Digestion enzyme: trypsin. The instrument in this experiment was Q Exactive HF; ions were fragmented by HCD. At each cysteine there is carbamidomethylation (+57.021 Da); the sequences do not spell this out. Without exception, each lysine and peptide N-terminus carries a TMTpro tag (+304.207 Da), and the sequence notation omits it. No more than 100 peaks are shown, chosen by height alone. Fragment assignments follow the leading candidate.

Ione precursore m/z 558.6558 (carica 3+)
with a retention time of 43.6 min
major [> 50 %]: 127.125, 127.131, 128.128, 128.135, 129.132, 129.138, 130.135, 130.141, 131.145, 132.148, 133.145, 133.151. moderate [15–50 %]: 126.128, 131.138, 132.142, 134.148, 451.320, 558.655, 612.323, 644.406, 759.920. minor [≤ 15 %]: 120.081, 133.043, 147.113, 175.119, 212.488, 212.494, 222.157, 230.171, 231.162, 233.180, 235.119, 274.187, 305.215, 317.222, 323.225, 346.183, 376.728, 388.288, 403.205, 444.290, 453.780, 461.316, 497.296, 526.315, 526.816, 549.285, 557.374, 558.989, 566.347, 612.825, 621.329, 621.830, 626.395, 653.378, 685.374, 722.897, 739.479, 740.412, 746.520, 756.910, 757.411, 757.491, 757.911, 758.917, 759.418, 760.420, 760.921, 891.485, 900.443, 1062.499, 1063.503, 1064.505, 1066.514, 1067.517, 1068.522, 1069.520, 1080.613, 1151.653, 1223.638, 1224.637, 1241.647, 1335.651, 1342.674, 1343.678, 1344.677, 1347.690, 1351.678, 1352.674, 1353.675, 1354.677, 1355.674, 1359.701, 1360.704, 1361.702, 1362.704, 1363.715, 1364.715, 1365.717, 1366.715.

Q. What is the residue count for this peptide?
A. It contains 9 residues.

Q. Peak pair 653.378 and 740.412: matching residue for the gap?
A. The observed gap, 87.034, agrees with the residue mass of serine (S), 87.032.

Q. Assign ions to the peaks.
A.
* 126.128 = reporter ion
* 127.125 = reporter ion
* 127.131 = reporter ion
* 128.128 = reporter ion
* 128.135 = reporter ion
* 129.132 = reporter ion
* 129.138 = reporter ion
* 130.135 = reporter ion
* 130.141 = reporter ion
* 131.138 = reporter ion
* 131.145 = reporter ion
* 132.142 = reporter ion
* 132.148 = reporter ion
* 133.043 = imm. C(cam)
* 133.145 = reporter ion
* 133.151 = reporter ion
* 134.148 = reporter ion
* 231.162 = b1^2+
* 305.215 = intact tag
* 451.320 = y1
* 461.316 = b1
* 558.655 = prec^3+
* 558.989 = prec^3+ 13C
* 566.347 = y2
* 612.323 = b8^2+
* 612.825 = b8^2+ 13C
* 644.406 = b3-17
* 653.378 = y3
* 740.412 = y4
* 757.491 = b4-17
* 900.443 = y5
* 1223.638 = b8
* 1224.637 = b8 13C

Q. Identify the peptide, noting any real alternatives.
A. RISICSSDK
Certainty: very strong

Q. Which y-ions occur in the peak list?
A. y1, y2, y3, y4 and y5.